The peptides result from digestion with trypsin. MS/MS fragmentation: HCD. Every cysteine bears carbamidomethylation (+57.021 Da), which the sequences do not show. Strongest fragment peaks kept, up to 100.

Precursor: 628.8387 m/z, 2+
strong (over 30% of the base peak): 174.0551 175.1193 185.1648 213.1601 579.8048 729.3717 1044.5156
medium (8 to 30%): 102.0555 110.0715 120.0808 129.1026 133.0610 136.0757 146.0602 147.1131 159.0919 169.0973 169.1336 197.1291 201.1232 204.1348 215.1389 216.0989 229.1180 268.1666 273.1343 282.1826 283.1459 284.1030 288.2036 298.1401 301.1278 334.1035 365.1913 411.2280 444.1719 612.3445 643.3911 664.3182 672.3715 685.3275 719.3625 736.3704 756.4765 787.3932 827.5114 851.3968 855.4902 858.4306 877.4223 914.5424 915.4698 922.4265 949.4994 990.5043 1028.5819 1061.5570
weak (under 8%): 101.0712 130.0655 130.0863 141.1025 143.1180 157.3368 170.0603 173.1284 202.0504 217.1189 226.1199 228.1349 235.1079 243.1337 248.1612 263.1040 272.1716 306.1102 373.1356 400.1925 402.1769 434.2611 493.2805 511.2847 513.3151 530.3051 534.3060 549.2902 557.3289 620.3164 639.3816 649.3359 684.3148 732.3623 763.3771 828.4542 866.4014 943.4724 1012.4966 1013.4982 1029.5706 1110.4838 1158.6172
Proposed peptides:
  LVESVPQMTPR	firm
Modifications: none
Elemental formula: C54H93N15O17S
Observed mass: 1255.663 Da
Specificity: one end was not made by the enzyme
Residues whose order the peaks leave open: L1-V2, S4-V5, P6-T9
Fragment annotation:
  175.12 y1
  272.17 y2
  729.37 y6
  365.19 y6++
  915.47 y8
  1044.52 y9
  213.16 b2
  411.23 b4-H2O
  185.16 a2
  101.07 Imm-Q
  102.06 Imm-E